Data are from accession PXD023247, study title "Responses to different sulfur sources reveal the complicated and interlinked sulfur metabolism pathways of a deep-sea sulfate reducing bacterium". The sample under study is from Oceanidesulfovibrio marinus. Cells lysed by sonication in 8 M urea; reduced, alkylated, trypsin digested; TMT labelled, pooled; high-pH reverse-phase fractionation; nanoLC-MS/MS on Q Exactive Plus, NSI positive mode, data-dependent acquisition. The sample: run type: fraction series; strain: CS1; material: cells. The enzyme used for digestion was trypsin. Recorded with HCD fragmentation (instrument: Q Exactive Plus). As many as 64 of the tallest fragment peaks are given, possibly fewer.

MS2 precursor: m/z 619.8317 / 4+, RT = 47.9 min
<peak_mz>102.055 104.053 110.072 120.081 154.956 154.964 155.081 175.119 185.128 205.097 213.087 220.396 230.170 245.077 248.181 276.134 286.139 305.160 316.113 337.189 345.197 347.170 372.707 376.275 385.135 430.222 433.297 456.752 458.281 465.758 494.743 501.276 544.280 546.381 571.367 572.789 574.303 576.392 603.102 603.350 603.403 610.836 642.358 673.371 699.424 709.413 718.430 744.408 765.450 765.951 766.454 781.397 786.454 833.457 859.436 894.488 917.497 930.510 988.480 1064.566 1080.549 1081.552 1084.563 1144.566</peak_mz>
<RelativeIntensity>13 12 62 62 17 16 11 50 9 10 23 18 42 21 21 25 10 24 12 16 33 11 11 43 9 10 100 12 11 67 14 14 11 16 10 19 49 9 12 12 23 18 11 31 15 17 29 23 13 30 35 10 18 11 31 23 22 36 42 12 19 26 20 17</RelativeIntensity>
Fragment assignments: 102.055 immonium E; 120.081 immonium F; 185.128 internal AL; 205.097 internal GF; 213.087 internal PD; 230.170 tag ion; 245.077 internal DE; 276.134 internal GFA; 286.139 internal VAD; 316.113 internal ADE; 376.275 y1; 385.135 internal PDN[+0.9840]G; 433.297 y2; 456.752 y7-H2O++; 465.758 y7++; 501.276 y8++; 546.381 y3; 574.303 b3; 603.403 y4; 673.371 b4; 718.430 y5; 744.408 b5; 833.457 y6; 859.436 b6; 930.510 y7; 988.480 b7; 1144.566 b9
Candidates, best first:
* [+229.1629]-ESQVADEVGFALAPDN[+0.9840]GLGK[+229.1629] | confident, 99%
Mods: a TMT 6/10/11-plex tag on the N-terminus, deamidation on N16 and a TMT 6/10/11-plex tag on K20; Formula: C103[13C]8H176N24[15N]2O37; Calculated mass: 2475.2899 Da; Precursor error: +3.2 ppm; Share of listed intensity explained: 53%; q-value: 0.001; Stretches of unproven order: E1-Q3, V8-G9, F10-L12